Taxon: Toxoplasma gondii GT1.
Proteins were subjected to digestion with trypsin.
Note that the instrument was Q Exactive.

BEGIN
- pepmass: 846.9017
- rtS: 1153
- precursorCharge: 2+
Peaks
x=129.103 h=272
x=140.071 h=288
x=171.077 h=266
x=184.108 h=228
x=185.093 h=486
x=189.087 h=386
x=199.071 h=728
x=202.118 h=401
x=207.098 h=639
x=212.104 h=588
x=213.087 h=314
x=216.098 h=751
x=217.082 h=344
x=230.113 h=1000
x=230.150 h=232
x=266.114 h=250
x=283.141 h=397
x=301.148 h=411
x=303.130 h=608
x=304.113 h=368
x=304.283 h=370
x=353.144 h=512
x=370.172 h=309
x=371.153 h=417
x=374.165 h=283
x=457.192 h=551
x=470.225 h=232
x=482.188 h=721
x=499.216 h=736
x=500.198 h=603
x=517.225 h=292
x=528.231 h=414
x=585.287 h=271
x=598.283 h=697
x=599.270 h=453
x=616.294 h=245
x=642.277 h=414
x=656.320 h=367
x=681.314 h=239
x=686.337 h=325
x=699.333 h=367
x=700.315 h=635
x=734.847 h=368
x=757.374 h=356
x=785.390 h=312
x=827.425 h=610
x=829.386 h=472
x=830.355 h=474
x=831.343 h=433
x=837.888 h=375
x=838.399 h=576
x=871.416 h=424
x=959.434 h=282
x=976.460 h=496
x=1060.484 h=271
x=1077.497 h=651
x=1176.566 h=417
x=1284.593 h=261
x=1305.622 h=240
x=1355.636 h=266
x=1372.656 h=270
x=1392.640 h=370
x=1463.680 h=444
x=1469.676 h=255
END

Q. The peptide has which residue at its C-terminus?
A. That is serine (S).

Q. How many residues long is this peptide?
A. Its length is 16 residues.

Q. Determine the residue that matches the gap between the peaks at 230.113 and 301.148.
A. The step is 71.035; alanine (A) has residue mass 71.037 and matches it.

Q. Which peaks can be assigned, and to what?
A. 230.113 -> b2 | 216.098 -> int NT | 499.216 -> b5-H2O | 199.071 -> int SE-H2O | 598.283 -> b6-H2O | 1077.497 -> y10 | 207.098 -> y2 | 700.315 -> b7-NH3 | 827.425 -> b8-H2O | 303.130 -> y3-H2O | 500.198 -> b5-NH3 | 212.104 -> b2-H2O | 838.399 -> precursor-NH3²⁺ | 457.192 -> int PTEE | 976.460 -> y9 | 830.355 -> y8-H2O | 599.270 -> b6-NH3 | 1463.680 -> y14 | 831.343 -> y8-NH3 | 371.153 -> b4-NH3 | 1176.566 -> y11 | 528.231 -> int PTEEA | 301.148 -> b3 | 202.118 -> a2 | 283.141 -> b3-H2O | 189.087 -> y2-H2O | 837.888 -> precursor-H2O²⁺ | 1392.640 -> y13 | 304.113 -> y3-NH3 | 734.847 -> b14-H2O²⁺ | 699.333 -> b7-H2O | 217.082 -> int SE | 213.087 -> b2-NH3 | 370.172 -> b4-H2O | 517.225 -> b5 | 374.165 -> y4-H2O | 959.434 -> y9-NH3 | 1060.484 -> y10-NH3 | 1372.656 -> b13 | 1355.636 -> b13-NH3 | 1284.593 -> b12-NH3 | 1469.676 -> b14-NH3 | 616.294 -> b6 | 1305.622 -> y12 | 230.150 -> int TK

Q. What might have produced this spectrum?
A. QTASEVTKPTEEANTS
Confidence in the match: 99%

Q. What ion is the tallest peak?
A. The peak at m/z 230.113 is b2: the first 2 residues (QT), charge 1+.

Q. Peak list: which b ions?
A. b2, b3, b5, b6 and b13.